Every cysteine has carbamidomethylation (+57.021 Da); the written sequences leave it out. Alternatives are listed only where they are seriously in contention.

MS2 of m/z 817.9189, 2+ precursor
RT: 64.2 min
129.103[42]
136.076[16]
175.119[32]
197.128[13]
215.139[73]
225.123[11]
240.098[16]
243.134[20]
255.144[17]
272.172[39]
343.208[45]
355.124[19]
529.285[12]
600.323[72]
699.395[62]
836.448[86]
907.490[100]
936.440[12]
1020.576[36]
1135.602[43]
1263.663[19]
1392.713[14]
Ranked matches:
1. EIEQDLAHVAWAPR (confidence 99%)
Error: +1.2 ppm; Matched intensity: 87%; Bonds covered: 12 of 13; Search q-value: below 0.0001; Precursor neutral mass: 1633.823 Da
Assignments:
y1 175.119
a2 215.139
b2-18 225.123
b2 243.134
y2-17 255.144
y2 272.172
y3 343.208
y4 529.285
y5 600.323
y6 699.395
y7 836.448
y8 907.490
b8 936.440
y9 1020.576
y10 1135.602
y11 1263.663
y12 1392.713

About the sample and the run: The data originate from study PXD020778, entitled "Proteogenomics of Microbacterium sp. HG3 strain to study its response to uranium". The sample comes from Microbacterium sp. The sample: strain: HG3. The protease used was trypsin. These spectra were measured on Q Exactive HF.